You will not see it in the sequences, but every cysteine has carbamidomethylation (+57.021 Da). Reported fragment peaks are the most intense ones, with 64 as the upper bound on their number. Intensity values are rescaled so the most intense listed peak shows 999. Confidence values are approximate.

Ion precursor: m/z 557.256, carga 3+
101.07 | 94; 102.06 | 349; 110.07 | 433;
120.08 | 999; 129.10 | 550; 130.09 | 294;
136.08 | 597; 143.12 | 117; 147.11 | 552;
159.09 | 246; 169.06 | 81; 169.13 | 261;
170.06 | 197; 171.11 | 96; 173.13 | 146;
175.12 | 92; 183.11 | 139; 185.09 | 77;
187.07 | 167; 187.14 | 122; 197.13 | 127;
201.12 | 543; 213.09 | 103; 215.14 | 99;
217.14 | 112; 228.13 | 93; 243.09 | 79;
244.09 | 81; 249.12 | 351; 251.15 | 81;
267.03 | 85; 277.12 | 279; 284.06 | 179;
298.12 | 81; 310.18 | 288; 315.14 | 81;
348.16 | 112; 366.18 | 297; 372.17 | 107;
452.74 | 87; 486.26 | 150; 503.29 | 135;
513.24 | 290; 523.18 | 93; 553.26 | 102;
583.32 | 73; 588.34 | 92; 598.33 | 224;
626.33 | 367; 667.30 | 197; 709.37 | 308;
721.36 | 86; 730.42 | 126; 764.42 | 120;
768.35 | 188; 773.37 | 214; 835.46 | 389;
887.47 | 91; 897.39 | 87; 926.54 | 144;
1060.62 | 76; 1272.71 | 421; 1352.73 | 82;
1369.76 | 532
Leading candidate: DLHFLM(+15.99)ETNNEYK
ID confidence: secure
Mods: oxidation on M6
Monoisotopic mass: 1668.7454 Da
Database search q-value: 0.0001
Protein: Sorting nexin (snx9b, A0A8M9PBT0)
Protein positions: 510-522
Neutral mass: 1668.746 Da
Explained peaks:
Imm-E 102.06
Imm-H 110.07
Imm-F 120.08
y1-H2O 129.10
y1-NH3 130.09
Imm-Y 136.08
y1 147.11
a2 201.12
internal NE 244.09
internal LH 251.15
y2 310.18
b3 366.18
b4 513.24
y4 553.26
a5 598.33
b5 626.33
y5 667.30
b6-CH4SO 709.37
y6 768.35
b6 773.37
y7 897.39

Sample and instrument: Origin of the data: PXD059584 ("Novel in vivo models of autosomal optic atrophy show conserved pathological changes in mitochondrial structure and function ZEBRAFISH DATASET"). Sample species: Danio rerio. The sample: material: larval heads. The digest was prepared with trypsin. The data come from Q Exactive. Charge deconvolution was applied to those fragments whose charge was readable.